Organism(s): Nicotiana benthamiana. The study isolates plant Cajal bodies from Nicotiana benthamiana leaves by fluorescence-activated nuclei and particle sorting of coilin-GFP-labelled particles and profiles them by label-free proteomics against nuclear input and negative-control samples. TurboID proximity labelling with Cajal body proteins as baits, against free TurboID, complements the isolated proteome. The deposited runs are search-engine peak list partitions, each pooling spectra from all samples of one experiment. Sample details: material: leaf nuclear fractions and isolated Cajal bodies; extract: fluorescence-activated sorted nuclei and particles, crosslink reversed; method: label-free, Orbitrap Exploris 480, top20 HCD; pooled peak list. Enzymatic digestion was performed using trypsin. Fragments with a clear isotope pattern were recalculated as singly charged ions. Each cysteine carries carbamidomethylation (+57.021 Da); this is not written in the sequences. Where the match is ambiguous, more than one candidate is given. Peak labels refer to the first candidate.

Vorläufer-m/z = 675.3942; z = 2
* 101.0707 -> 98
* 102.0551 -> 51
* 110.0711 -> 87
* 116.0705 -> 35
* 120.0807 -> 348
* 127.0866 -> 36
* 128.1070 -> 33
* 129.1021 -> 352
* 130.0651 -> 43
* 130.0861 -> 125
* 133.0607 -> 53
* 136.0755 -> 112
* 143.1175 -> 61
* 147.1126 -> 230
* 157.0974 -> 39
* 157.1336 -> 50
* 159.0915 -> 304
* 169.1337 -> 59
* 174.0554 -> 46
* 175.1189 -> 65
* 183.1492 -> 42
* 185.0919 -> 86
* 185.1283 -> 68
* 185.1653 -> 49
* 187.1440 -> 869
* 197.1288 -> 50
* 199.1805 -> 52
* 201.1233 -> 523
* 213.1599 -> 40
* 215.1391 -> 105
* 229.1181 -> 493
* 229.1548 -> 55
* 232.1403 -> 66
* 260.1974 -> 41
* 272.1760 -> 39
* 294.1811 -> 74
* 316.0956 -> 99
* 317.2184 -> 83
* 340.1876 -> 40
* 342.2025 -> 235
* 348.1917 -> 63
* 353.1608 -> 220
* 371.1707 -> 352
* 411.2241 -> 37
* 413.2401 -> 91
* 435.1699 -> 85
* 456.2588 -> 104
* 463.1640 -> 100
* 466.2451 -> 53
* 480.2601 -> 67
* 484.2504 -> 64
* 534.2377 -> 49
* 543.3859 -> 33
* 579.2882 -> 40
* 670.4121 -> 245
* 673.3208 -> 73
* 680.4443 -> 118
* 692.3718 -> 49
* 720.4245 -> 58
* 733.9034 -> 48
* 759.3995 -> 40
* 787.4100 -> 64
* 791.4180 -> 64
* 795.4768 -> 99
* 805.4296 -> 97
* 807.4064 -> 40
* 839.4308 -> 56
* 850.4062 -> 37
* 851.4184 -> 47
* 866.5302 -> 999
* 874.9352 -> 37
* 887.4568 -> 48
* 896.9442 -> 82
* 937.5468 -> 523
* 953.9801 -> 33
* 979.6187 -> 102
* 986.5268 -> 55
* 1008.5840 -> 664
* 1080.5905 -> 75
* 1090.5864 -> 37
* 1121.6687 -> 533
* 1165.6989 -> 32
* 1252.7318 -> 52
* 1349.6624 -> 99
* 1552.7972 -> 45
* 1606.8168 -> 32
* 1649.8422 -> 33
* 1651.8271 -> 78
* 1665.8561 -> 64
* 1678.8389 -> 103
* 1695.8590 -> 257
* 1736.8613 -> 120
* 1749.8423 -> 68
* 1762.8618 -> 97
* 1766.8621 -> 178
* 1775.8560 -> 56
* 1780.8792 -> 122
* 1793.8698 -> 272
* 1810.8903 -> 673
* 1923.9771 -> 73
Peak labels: 147.11 y1, 260.20 y2, 317.22 y3, 543.39 y5, 680.44 y6, 795.48 y7, 937.55 y9, 1008.58 y10, 1121.67 y11, 229.12 b2, 342.20 b3, 413.24 b4, 807.41 b8, 1090.59 b11, 129.10 y1-H2O, 130.09 y1-NH3, 201.12 a2, 110.07 immonium H
Proposed peptides:
1) DILAAADHLIGLK 99%
Modifications: none; Molecular formula: C61H104N16O18; Theoretical neutral mass: 1348.7715 Da; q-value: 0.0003; Source protein: DNA-directed RNA polymerase subunit beta (rpoB, Q3C1G7); Measured neutral mass: 1348.774 Da; Residues the ladder does not order: D1-I2